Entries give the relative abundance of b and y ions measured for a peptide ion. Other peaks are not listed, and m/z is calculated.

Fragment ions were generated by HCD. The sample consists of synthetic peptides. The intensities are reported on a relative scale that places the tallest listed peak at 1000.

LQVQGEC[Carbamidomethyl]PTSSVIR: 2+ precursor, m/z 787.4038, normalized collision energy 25
(175.119 80) [y1] (242.150 1000) [b2] (288.203 70) [y2] (341.218 320) [b3] (387.271 40) [y3] (460.237 10) [y8²⁺] (469.277 130) [b4] (474.303 60) [y4]
(526.298 30) [b5] (561.336 50) [y5] (617.298 150) [y11²⁺] (655.341 90) [b6] (662.383 20) [y6] (666.832 430) [y12²⁺] (730.862 60) [y13²⁺] (759.436 460) [y7]
(815.372 70) [b7] (919.467 370) [y8] (1013.472 10) [b9] (1048.509 100) [y9] (1105.531 650) [y10] (1233.589 400) [y11] (1332.658 370) [y12] (1399.689 10) [b13]

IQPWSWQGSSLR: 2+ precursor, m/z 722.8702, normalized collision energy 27
(242.150 220) [b2] (339.203 10) [b3] (519.289 50) [y5] (602.299 1000) [y10²⁺] (647.347 50) [y6] (666.328 10) [y11²⁺] (833.426 60) [y7] (920.458 180) [y8]
(1106.538 50) [y9] (1203.591 680) [y10]

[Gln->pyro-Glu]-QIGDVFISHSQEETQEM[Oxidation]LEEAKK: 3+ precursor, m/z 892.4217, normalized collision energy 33
(147.113 170) [y1] (225.123 250) [b2] (275.208 150) [y2] (282.145 90) [b3] (346.245 140) [y3] (397.172 1000) [b4] (475.287 160) [y4] (496.240 360) [b5]
(497.250 100) [y8²⁺] (604.330 120) [y5] (611.803 30) [y10²⁺] (643.309 130) [b6] (717.414 110) [y6] (756.393 20) [b7] (848.391 30) [y14²⁺] (864.450 90) [y7]
(916.920 30) [y15²⁺] (960.436 70) [y16²⁺] (980.484 20) [b9] (993.492 100) [y8] (1016.978 30) [y17²⁺] (1067.516 30) [b10] (1090.512 50) [y18²⁺] (1121.551 40) [y9]
(1195.574 50) [b11] (1222.598 50) [y10] (1324.617 50) [b12] (1351.641 20) [y11] (1453.659 50) [b13]

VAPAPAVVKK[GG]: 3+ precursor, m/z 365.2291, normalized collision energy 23
(171.113 390) [b2] (244.663 60) [y3²⁺] (268.166 70) [b3] (294.197 30) [y4²⁺] (339.203 80) [b4] (378.242 1000) [y6²⁺] (389.251 190) [y2] (413.761 90) [y7²⁺]
(436.255 130) [b5] (462.287 530) [y8²⁺] (488.319 310) [y3] (497.806 70) [y9²⁺] (507.293 130) [b6] (587.388 150) [y4] (606.361 30) [b7] (658.425 90) [y5]
(755.477 510) [y6] (826.515 60) [y7]

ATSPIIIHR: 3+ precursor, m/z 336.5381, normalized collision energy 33
(156.593 20) [y2²⁺] (173.092 90) [b2] (175.119 500) [y1] (213.135 10) [y3²⁺] (269.677 20) [y4²⁺] (312.178 270) [y2] (326.219 20) [y5²⁺] (374.745 80) [y6²⁺]
(425.262 510) [y3] (538.346 1000) [y4] (651.430 510) [y5] (748.483 130) [y6]

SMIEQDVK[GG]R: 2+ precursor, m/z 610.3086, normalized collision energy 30
(175.119 100) [y1] (219.080 580) [b2] (332.164 180) [b3] (380.209 50) [y5²⁺] (417.257 110) [y2] (444.730 40) [y6²⁺] (461.206 70) [b4] (501.272 180) [y7²⁺]
(516.325 160) [y3] (566.793 30) [y8²⁺] (631.352 340) [y4] (759.411 640) [y5] (888.453 1000) [y6] (1001.537 490) [y7]

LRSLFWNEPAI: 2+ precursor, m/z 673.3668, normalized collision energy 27
(132.102 30) [y1] (203.139 80) [y2] (270.192 20) [b2] (300.192 700) [y3] (429.234 60) [y4] (459.253 30) [b7²⁺] (470.309 50) [b4] (523.775 100) [b8²⁺]
(572.301 50) [b9²⁺] (607.819 40) [b10²⁺] (617.377 170) [b5] (729.357 10) [y6] (803.456 170) [b6] (917.499 200) [b7] (1046.542 1000) [b8] (1214.632 80) [b10]

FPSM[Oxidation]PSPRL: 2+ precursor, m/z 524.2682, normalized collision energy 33
(132.102 20) [y1] (245.128 120) [b2] (285.174 50) [y5²⁺] (358.692 50) [y6²⁺] (385.256 50) [y3] (402.208 20) [y7²⁺] (450.734 570) [y8²⁺] (472.288 40) [y4]
(479.196 70) [b4] (569.341 1000) [y5] (716.376 140) [y6] (803.408 460) [y7] (900.461 100) [y8]

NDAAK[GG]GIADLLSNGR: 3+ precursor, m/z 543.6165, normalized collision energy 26
(175.119 50) [y1] (230.077 280) [b2] (232.140 40) [y2] (273.653 60) [y5²⁺] (301.114 180) [b3] (330.195 40) [y6²⁺] (346.183 110) [y3] (372.151 80) [b4]
(387.709 30) [y7²⁺] (392.701 30) [b7²⁺] (433.215 1000) [y4] (485.733 100) [b9²⁺] (508.280 20) [y10²⁺] (542.275 90) [b10²⁺] (546.299 800) [y5] (614.289 60) [b5]
(629.349 170) [y11²⁺] (642.333 40) [b12²⁺] (659.383 200) [y6] (664.868 180) [y12²⁺] (671.311 40) [b6] (700.386 230) [y13²⁺] (757.900 70) [y14²⁺] (774.410 280) [y7]
(784.395 120) [b7] (845.448 230) [y8] (855.432 70) [b8] (958.532 30) [y9] (970.459 220) [b9] (1015.553 80) [y10] (1083.543 130) [b10]

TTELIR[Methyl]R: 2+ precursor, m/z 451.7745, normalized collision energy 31
(175.119 1000) [y1] (203.103 590) [b2] (286.206 740) [y4²⁺] (332.145 260) [b3] (345.236 160) [y2] (350.727 280) [y5²⁺] (401.251 610) [y6²⁺] (445.229 230) [b4]
(458.320 150) [y3] (558.313 50) [b5] (571.404 140) [y4] (700.446 270) [y5] (728.430 300) [b6] (801.494 40) [y6]

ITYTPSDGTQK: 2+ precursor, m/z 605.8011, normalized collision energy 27
(215.139 330) [b2] (366.680 190) [y7²⁺] (378.202 40) [b3] (417.204 40) [y8²⁺] (433.241 80) [y4] (479.250 130) [b4] (498.735 30) [y9²⁺] (548.267 20) [y5]
(549.259 30) [y10²⁺] (635.299 40) [y6] (732.352 1000) [y7] (833.400 340) [y8] (996.463 530) [y9] (1097.511 160) [y10]

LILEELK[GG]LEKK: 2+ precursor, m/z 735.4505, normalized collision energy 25
(147.113 100) [y1] (227.175 380) [b2] (275.208 240) [y2] (340.259 100) [b3] (404.250 70) [y3] (469.302 70) [b4] (501.303 20) [y7²⁺] (517.334 110) [y4]
(565.824 110) [y8²⁺] (598.345 110) [b5] (622.366 1000) [y9²⁺] (662.398 60) [b10²⁺] (678.909 220) [y10²⁺] (711.429 60) [b6] (759.472 160) [y5] (872.556 160) [y6]
(953.567 80) [b7] (1001.599 230) [y7] (1066.651 60) [b8] (1130.642 320) [y8] (1195.693 170) [b9] (1243.726 420) [y9] (1323.788 60) [b10]